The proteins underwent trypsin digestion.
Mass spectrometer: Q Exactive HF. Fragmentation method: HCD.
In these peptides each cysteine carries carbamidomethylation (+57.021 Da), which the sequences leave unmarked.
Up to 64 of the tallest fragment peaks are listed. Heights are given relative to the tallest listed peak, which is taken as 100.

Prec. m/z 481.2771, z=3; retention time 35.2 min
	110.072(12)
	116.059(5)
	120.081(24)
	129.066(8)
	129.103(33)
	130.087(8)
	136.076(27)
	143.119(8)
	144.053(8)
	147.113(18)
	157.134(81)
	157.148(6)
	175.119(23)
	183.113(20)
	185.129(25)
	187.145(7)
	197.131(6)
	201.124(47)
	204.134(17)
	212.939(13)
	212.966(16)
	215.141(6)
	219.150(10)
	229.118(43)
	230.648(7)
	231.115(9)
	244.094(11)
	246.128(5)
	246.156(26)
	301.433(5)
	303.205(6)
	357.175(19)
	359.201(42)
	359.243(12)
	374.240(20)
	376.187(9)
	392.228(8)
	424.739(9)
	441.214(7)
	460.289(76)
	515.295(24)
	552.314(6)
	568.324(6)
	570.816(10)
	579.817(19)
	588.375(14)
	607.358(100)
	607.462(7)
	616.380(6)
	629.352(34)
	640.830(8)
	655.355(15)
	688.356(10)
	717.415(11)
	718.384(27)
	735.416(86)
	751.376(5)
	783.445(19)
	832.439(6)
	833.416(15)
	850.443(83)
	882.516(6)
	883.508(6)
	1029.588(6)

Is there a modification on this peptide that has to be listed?
No modifications to list.

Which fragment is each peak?
147.113	y(1)
374.240	y(3)
568.324	y(5)
655.355	y(6)
783.445	y(7)
392.228	y(7)(2+)
882.516	y(8)
1029.588	y(9)
515.295	y(9)(2+)
579.817	y(10)(2+)
629.352	y(11)(2+)
185.129	b(2)
129.103	y(1)-18
130.087	y(1)-17
570.816	y(10)-18(2+)
157.134	a(2)
376.187	internal VEF
110.072	imm. H
120.081	imm. F

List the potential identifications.
AIVEFVKSHGNLK
Match confidence: 0.99